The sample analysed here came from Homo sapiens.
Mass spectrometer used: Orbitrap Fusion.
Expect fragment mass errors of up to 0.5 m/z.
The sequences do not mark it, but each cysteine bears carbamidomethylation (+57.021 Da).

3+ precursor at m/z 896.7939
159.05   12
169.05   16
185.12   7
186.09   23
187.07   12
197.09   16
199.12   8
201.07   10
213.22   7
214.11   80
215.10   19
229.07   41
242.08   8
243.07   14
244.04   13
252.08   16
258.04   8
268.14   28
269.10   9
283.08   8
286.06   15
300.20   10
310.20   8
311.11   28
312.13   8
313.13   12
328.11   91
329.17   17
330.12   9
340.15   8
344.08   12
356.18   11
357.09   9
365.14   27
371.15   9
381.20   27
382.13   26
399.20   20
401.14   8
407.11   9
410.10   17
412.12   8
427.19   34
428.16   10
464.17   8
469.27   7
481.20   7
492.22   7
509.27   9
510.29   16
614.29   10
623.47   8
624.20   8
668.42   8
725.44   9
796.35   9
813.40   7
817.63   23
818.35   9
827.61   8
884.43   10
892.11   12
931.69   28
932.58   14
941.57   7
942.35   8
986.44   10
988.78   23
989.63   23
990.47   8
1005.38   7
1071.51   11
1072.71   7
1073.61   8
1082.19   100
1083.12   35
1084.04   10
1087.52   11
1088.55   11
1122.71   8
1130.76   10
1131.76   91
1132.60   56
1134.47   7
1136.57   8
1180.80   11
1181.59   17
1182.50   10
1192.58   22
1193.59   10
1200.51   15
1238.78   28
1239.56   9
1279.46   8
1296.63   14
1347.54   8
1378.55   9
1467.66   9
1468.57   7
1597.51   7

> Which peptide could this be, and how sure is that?
VNNVVWDLDR[Label:13C(6)15N(4)]PLEEDCTLELLK[Label:13C(6)15N(2)], 99%

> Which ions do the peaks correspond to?
268.14,y2
381.20,y3
510.29,y4
623.47,y5
884.43,y7
1467.66,y12
817.63,y13²⁺
931.69,y15²⁺
1082.19,y17²⁺
1131.76,y18²⁺
1181.59,y19²⁺
214.11,b2
328.11,b3
427.19,b4
492.22,y4-H2O
725.44,y12-H2O²⁺
1122.71,y18-H2O²⁺
197.09,b2-NH3
310.20,b3-H2O
311.11,b3-NH3
509.27,b5-NH3
186.09,a2
300.20,a3
399.20,a4
159.05,imm W
428.16,b4+i
1468.57,y12+i

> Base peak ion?
It is y17²⁺ at m/z 1082.19: the last 17 residues (WDLDRPLEEDCTLELLK), charge 2+.